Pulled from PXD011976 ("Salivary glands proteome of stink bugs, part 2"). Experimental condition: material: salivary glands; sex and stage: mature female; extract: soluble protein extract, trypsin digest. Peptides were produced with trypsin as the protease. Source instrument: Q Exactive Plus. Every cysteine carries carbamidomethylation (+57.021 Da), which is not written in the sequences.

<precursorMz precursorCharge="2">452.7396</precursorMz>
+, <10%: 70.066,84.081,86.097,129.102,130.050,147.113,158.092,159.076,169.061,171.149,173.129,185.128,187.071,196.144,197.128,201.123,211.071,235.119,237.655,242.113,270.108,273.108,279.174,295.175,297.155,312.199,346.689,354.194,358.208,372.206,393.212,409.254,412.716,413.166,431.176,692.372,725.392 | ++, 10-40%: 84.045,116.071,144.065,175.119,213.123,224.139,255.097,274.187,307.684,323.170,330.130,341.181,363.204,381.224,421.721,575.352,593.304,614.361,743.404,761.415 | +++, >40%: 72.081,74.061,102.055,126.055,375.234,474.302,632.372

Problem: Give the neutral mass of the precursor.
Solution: Subtract 1.00728 from the m/z and multiply the result by 2: 903.465 Da.

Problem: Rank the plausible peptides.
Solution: [+42.0106]-TEGTVTVR
Confidence: 99%

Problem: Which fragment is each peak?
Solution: imm(V) (72.081), imm(T) (74.061), imm(E-H2O) (84.045), imm(E) (102.055), a1+ (116.071), b1+ (144.065), y1-NH3+ (158.092), int(GT) (159.076), int(EG-H2O) (169.061), int(TV-CO) (173.129), y1+ (175.119), int(EG) (187.071), int(TV) (201.123), y4++ (237.655), b2-H2O+ (255.097), b2+ (273.108), y2+ (274.187), y5-H2O++ (279.174), y6-H2O++ (307.684), b3+ (330.130), y3-NH3+ (358.208), y7-H2O++ (372.206), y3+ (375.234), b4-H2O+ (413.166), b4+ (431.176), y4+ (474.302), y5+ (575.352), y6-H2O+ (614.361), y6+ (632.372), y7-H2O+ (743.404), y7+ (761.415)

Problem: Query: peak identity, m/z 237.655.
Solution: What appears at m/z 237.655 is y4++, namely the last 4 residues (VTVR), charge 2+.